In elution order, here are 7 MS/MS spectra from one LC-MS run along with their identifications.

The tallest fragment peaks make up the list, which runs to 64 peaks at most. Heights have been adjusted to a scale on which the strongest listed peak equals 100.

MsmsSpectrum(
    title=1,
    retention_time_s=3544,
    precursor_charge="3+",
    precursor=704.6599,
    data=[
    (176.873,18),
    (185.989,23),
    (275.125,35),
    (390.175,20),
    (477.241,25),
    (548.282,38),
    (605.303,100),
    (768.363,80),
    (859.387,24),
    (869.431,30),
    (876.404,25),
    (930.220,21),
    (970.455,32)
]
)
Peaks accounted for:
  477.241 y5
  548.282 y6
  605.303 y7
  768.363 y8
  859.387 b8
  876.404 y17^2
  970.455 y10
Top hit: GSESSKPWPDATTYGAGSASR, probability 90%
Modified residues: none; Molecular formula: C89H134N26O34; Calculated mass: 2110.9556 Da; Matched intensity: 69%; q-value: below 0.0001; Source protein: Thyroid hormone receptor-associated protein 3 (Thrap3, Q569Z6)

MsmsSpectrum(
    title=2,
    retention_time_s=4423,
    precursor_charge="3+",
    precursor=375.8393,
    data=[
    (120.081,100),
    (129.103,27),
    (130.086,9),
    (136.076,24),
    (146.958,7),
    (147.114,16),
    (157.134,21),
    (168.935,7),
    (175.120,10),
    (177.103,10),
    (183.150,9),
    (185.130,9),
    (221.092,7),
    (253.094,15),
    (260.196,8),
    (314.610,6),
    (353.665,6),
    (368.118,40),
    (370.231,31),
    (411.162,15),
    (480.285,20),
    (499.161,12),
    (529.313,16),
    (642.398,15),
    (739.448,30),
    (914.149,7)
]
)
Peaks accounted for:
  120.081 imm. F
  129.103 y1-18
  130.086 y1-17
  136.076 imm. Y
  147.114 y1
  221.092 int(GY)
  253.094 b2
  260.196 y2
  314.610 b5-18^2
  368.118 b3
  480.285 y4
  499.161 b4
Top hit: DHDMFGYIK, probability 99%
Modified residues: none; Molecular formula: C51H72N12O15S; Calculated mass: 1124.4961 Da; Matched intensity: 60%; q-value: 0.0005; Source protein: NADH dehydrogenase [ubiquinone] 1 subunit C2 (Ndufc2, Q9CQ54)

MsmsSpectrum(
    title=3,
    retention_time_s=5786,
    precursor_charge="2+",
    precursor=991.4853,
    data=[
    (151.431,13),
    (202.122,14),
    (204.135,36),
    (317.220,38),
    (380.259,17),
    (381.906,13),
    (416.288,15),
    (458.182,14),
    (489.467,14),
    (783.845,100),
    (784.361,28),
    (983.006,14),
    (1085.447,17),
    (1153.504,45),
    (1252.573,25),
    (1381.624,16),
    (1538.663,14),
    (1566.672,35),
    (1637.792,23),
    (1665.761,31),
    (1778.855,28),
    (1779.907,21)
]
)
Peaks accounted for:
  204.135 y2
  317.220 y3
  416.288 y4
  783.845 b14^2
  1153.504 b10
  1252.573 b11
  1381.624 b12
  1566.672 b14
  1665.761 b15
  1778.855 b16
Top hit: SRSDVTMNFDVENAVLGK, probability 90%
Modified residues: none; Molecular formula: C83H136N24O30S; Calculated mass: 1980.9575 Da; Matched intensity: 65%; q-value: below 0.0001; Source protein: Coagulation factor XIII A chain (F13a1, Q8BH61)

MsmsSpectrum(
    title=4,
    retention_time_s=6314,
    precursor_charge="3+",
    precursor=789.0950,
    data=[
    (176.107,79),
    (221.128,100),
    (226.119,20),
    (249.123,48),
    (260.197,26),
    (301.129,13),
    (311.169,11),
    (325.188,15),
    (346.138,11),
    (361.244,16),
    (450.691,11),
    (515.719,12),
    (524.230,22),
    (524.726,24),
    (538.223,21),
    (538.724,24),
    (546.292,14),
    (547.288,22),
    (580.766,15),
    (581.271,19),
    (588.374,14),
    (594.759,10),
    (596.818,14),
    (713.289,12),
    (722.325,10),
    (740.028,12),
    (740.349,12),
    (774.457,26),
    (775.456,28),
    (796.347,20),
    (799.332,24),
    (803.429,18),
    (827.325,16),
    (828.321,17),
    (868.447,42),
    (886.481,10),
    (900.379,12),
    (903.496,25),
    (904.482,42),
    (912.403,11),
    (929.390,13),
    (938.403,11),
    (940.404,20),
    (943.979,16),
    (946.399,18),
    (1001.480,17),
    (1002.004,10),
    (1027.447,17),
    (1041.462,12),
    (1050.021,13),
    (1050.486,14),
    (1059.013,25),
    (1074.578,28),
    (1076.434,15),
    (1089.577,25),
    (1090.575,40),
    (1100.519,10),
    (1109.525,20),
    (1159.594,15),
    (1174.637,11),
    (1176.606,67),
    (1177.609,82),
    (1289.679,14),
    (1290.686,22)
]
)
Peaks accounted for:
  546.292 y6
  547.288 b10^2
  596.818 b11^2
  803.429 y9
  868.447 b8
  886.481 y10-18
  903.496 y19-17^2
  904.482 y10
  1074.578 y12
  1089.577 y22-17^2
  1174.637 b11-18
Top hit: LGESRDPLPQVVGLTASVGVGDAK, probability 90%
Modified residues: none; Molecular formula: C102H173N29O35; Calculated mass: 2364.2649 Da; Matched intensity: 18%; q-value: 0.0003; Source protein: Antiviral innate immune response receptor RIG-I (Rigi, Q6Q899)
Likely co-fragmented peptide: FTDDDKTDHLSWEWNLTIK [z=3] - b2 249.123, y2 260.197, y3 361.244, y5 588.374, y6 774.457, y9 1176.606

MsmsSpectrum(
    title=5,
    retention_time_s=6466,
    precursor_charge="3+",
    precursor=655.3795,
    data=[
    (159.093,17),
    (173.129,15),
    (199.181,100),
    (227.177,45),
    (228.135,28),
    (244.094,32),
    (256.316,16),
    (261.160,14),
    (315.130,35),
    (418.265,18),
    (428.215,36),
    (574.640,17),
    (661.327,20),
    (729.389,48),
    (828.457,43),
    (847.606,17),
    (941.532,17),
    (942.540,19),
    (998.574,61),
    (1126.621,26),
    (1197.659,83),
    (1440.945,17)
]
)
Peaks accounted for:
  199.181 a2
  227.177 b2
  228.135 int(LN)
  244.094 int(NE)
  315.130 int(NEA)
  418.265 y4
  428.215 int(LNEA)
  729.389 y7
  828.457 y8
  941.532 y9
  942.540 y9 M+1
  998.574 y10
  1126.621 y11
  1197.659 y12
Top hit: LLLNEAIAQGLVSSHTAVK, probability 90%
Modified residues: none; Molecular formula: C87H150N24O27; Calculated mass: 1963.1102 Da; Matched intensity: 82%; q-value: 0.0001; Source protein: Microtubule-actin cross-linking factor 1, isoforms 1/2/3/4 (Macf1, Q9QXZ0)

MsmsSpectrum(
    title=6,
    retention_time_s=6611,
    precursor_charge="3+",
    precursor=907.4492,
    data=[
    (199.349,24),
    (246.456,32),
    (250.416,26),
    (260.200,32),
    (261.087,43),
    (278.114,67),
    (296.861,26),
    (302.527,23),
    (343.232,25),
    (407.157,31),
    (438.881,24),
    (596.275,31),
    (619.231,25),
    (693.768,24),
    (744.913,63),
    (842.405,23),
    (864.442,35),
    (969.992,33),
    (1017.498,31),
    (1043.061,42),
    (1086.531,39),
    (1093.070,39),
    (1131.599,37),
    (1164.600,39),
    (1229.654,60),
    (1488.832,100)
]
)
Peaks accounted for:
  260.200 y2
  261.087 b2-17
  278.114 b2
  407.157 b3
  619.231 b5-18
  744.913 y13^2
  1093.070 y19^2
  1164.600 y10
  1488.832 y13
Top hit: YNEETFGYEVPVKEEGDYVLVLK, probability 90%
Modified residues: none; Molecular formula: C126H186N26O41; Calculated mass: 2719.3269 Da; Matched intensity: 45%; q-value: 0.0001; Source protein: Malectin (Mlec, Q6ZQI3)

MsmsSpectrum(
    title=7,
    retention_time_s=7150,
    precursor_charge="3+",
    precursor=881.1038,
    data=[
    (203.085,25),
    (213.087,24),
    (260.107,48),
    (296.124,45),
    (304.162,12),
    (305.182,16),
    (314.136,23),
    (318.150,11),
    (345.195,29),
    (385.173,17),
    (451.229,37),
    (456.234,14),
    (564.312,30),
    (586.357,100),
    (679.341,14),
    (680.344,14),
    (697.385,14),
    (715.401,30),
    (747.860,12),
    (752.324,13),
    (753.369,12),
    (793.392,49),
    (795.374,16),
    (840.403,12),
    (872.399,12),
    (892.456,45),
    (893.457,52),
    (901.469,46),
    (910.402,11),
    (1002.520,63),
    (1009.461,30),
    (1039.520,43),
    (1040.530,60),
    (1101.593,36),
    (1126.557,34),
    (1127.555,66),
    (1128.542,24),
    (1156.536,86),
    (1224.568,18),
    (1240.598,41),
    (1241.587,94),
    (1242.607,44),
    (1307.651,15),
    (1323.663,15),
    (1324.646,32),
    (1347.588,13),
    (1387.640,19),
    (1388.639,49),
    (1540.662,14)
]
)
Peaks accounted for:
  296.124 int(PDT-18)
  305.182 y3
  314.136 int(PDT)
  385.173 int(PDTA)
  586.357 y6
  680.344 b5
  697.385 y7-18
  715.401 y7
  795.374 b6
  901.469 y8
  910.402 b7
  1002.520 y9
  1009.461 b8
  1101.593 y10
  1128.542 a9
  1156.536 b9
Top hit: KEFFQDDVFPDTAVTWEPALSAK, probability 90%
Modified residues: none; Molecular formula: C123H177N27O38; Calculated mass: 2640.2748 Da; Matched intensity: 36%; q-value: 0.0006; Source protein: Coronin-7 (Coro7, Q9D2V7)

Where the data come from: Species sampled: Mus musculus. Protease used: trypsin. Instrument used: Orbitrap Exploris 480. Fragmentation used: HCD.